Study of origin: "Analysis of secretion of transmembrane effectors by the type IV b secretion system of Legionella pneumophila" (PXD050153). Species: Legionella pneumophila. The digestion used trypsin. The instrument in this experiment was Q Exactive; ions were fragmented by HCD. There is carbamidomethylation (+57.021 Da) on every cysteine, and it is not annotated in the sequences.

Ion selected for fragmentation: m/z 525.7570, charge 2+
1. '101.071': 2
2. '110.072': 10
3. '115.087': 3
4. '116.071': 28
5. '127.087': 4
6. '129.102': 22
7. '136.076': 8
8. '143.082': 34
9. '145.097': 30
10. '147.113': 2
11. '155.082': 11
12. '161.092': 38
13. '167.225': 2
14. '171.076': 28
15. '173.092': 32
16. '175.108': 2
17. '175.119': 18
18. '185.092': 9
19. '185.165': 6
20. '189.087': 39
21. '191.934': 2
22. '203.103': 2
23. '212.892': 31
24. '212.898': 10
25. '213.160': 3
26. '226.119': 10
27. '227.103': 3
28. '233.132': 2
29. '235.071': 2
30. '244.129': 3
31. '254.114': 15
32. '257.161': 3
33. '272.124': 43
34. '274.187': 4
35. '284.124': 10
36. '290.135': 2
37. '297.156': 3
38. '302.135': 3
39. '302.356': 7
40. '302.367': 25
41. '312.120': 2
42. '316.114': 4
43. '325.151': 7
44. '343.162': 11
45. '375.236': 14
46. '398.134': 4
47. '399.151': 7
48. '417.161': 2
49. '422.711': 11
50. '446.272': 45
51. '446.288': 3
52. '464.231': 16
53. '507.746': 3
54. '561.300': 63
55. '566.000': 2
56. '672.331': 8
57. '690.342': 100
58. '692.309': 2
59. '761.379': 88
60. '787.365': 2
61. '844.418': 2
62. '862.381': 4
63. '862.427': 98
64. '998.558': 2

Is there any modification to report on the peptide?
The answer is no.

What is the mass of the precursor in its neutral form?
1049.499 Da [(m/z − 1.00728) × 2].

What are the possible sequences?
STTAEDATVR 0.99

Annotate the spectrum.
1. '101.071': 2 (unassigned)
2. '110.072': 10 (unassigned)
3. '115.087': 3 (unassigned)
4. '116.071': 28 (unassigned)
5. '127.087': 4 (unassigned)
6. '129.102': 22 (unassigned)
7. '136.076': 8 (unassigned)
8. '143.082': 34 (unassigned)
9. '145.097': 30 (TA-CO internal)
10. '147.113': 2 (unassigned)
11. '155.082': 11 (TA-H2O internal)
12. '161.092': 38 (a2)
13. '167.225': 2 (unassigned)
14. '171.076': 28 (b2-H2O)
15. '173.092': 32 (TA internal)
16. '175.108': 2 (TT-CO internal)
17. '175.119': 18 (y1)
18. '185.092': 9 (TT-H2O internal)
19. '185.165': 6 (unassigned)
20. '189.087': 39 (b2)
21. '191.934': 2 (unassigned)
22. '203.103': 2 (TT internal)
23. '212.892': 31 (unassigned)
24. '212.898': 10 (unassigned)
25. '213.160': 3 (unassigned)
26. '226.119': 10 (unassigned)
27. '227.103': 3 (unassigned)
28. '233.132': 2 (unassigned)
29. '235.071': 2 (unassigned)
30. '244.129': 3 (unassigned)
31. '254.114': 15 (unassigned)
32. '257.161': 3 (y2-NH3)
33. '272.124': 43 (b3-H2O)
34. '274.187': 4 (y2)
35. '284.124': 10 (TAE-H2O internal)
36. '290.135': 2 (b3)
37. '297.156': 3 (unassigned)
38. '302.135': 3 (TAE internal)
39. '302.356': 7 (unassigned)
40. '302.367': 25 (unassigned)
41. '312.120': 2 (unassigned)
42. '316.114': 4 (AED internal)
43. '325.151': 7 (unassigned)
44. '343.162': 11 (b4-H2O)
45. '375.236': 14 (y3)
46. '398.134': 4 (unassigned)
47. '399.151': 7 (unassigned)
48. '417.161': 2 (TAED internal)
49. '422.711': 11 (y8-H2O^2)
50. '446.272': 45 (y4)
51. '446.288': 3 (unassigned)
52. '464.231': 16 (unassigned)
53. '507.746': 3 (unassigned)
54. '561.300': 63 (y5)
55. '566.000': 2 (unassigned)
56. '672.331': 8 (y6-H2O)
57. '690.342': 100 (y6)
58. '692.309': 2 (unassigned)
59. '761.379': 88 (y7)
60. '787.365': 2 (unassigned)
61. '844.418': 2 (y8-H2O)
62. '862.381': 4 (unassigned)
63. '862.427': 98 (y8)
64. '998.558': 2 (unassigned)

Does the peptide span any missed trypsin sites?
There are none.

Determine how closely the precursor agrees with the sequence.
A theoretical m/z of 525.7567 puts the error at +0.5 ppm.

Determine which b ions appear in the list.
b2 and b3.

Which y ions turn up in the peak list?
y1, y2, y3, y4, y5, y6, y7 and y8.